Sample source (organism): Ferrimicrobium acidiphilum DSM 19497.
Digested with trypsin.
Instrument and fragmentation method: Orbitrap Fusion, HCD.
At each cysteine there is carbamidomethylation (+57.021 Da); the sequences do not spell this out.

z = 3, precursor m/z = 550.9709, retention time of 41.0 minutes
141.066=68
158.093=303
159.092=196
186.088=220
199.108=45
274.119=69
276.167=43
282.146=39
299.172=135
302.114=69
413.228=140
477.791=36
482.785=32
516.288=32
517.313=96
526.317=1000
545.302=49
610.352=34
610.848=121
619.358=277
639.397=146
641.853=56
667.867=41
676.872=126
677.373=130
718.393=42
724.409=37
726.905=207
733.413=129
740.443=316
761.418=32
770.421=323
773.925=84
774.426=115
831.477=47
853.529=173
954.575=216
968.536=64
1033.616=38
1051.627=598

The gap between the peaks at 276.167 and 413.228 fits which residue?
The two peaks differ by 137.061; this matches histidine (H), residue mass 137.059.

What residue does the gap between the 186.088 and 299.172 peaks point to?
Taking the difference yields 113.084, in agreement with leucine or isoleucine (L/I), residue mass 113.084.

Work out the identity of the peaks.
276.167 y2 +TR, 413.228 y3 +H, 639.397 y5 +LL, 740.443 y6 +T, 853.529 y7 +L, 954.575 y8 +T, 477.791 y8++, 1051.627 y9 +P, 619.358 y10++ +W, 676.872 y11++ +D, 733.413 y12++ +L, 186.088 b2 +NA, 299.172 b3 +L, 1033.616 y9-H2O, 517.313 y9-H2O++, 610.352 y10-H2O++, 610.848 y10-NH3++, 667.867 y11-H2O++, 724.409 y12-H2O++, 282.146 b3-NH3, 158.093 a2, 545.302 precursor-NH3+++, 199.108 int(PT), 274.119 int(DW-CO), 302.114 int(DW), 159.092 immonium W, 677.373 y11++ M+1

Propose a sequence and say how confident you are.
NALDWPTLTLLHTR (prob. 0.99)

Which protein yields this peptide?
Putative enoyl-CoA hydratase echA8 (echA83, A0A0D8FVV3), residues 26 to 39.